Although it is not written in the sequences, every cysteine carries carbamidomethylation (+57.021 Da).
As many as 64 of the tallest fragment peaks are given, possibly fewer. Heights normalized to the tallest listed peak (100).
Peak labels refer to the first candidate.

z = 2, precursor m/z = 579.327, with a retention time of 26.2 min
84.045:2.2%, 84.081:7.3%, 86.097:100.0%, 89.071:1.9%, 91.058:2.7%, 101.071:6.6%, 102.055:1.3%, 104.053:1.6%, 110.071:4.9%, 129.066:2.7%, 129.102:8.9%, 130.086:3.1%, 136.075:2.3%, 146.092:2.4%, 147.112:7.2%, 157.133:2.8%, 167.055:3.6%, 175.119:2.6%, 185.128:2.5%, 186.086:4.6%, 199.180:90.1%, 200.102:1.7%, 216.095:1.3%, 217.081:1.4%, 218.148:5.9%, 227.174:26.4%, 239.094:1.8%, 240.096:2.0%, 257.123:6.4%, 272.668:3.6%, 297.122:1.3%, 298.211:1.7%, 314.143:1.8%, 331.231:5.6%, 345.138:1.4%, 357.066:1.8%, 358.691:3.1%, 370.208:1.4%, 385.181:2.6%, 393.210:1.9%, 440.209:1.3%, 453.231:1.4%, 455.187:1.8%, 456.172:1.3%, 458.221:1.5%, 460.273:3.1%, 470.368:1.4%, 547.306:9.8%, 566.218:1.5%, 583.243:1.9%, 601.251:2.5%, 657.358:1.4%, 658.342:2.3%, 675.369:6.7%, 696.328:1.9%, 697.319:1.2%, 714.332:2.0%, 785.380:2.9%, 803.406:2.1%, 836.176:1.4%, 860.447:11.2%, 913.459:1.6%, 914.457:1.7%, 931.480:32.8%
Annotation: y1 = 147.112 | y2 = 218.148 | y3 = 331.231 | y4 = 460.273 | y5 = 547.306 | y6 = 675.369 | y8 = 860.447 | y9 = 931.480 | b2 = 227.174 | b3 = 298.211 | y1-18 = 129.102 | y1-17 = 130.086 | y6-18 = 657.358 | y6-17 = 658.342 | y7-18(2+) = 393.210 | y9-18 = 913.459 | y9-17 = 914.457 | a2 = 199.180 | int AG = 129.066 | int IA-28 = 157.133 | int IA = 185.128 | int GQ = 186.086 | int QS = 216.095 | int SE = 217.081 | int QQ = 257.123 | int GQQ = 314.143 | int QSE = 345.138 | int IAGQ = 370.208 | int AGQQ = 385.181 | int QSEL = 458.221 | imm(E-18) = 84.045 | imm(K-17) = 84.081 | imm(L/I) = 86.097 | imm(Q) = 101.071 | imm(E) = 102.055
Potential peptides: {"LIAGQQSELAK": "high"}
Molecular formula: C50H88N14O17; Monoisotopic mass: 1156.6452 Da; Matched intensity: 86%; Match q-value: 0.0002; From protein: Uncharacterized protein (NITMOv2_1138, A0A0K2G9N3); Location: 70-80; Observed mass: 1156.639 Da

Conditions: The specimen is from Nitrospira moscoviensis. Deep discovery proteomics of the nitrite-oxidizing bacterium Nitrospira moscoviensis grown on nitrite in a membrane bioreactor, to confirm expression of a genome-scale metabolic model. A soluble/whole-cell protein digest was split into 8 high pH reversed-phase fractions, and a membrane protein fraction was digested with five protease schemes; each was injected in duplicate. Conditions of this sample: run type: fraction series; strain: M-1; genome: NZ_CP011801.1; material: cells; medium: NOB mineral salts medium with nitrite; setting: membrane bioreactor, steady state; extract: soluble protein fraction, high pH reversed-phase fractionated; fraction: high pH fraction 3. Proteolytic enzyme: trypsin. The instrument was Q Exactive.